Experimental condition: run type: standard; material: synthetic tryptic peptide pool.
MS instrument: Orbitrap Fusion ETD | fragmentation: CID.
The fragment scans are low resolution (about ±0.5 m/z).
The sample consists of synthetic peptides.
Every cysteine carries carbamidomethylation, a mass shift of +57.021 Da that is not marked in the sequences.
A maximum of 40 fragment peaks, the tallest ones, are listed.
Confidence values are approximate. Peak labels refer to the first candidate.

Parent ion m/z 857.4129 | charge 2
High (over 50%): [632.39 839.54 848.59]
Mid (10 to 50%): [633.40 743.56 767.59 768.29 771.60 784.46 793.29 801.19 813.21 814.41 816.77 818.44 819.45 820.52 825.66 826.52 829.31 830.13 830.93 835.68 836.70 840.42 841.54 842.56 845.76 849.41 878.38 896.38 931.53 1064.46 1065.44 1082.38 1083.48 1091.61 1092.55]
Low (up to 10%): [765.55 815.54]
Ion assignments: {"y6": 632.39, "y7 +W": 818.44, "y8 +L": 931.53, "y9 +C": 1091.61, "y13 2+": 771.60, "b8": 896.38, "b9 +W": 1082.38, "b8-H2O": 878.38, "b9-H2O": 1064.46, "p-H2O 2+": 848.59, "y6 13C": 633.40, "y7 13C": 819.45, "b9-H2O 13C": 1065.44, "b9 13C": 1083.48, "y9 13C": 1092.55}
Suggested sequence: TATSDFCLWPSTLSK - 90%
Molecular formula: C76H116N18O25S | Calculated mass: 1712.8080 Da | Precursor mass error: +1.9 ppm | Share of listed intensity explained: 51% | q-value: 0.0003 | Observed mass: 1712.811 Da | Specificity: one end was not made by the enzyme | Residues whose order the peaks leave open: T1-A2, T3-F6, P10-K15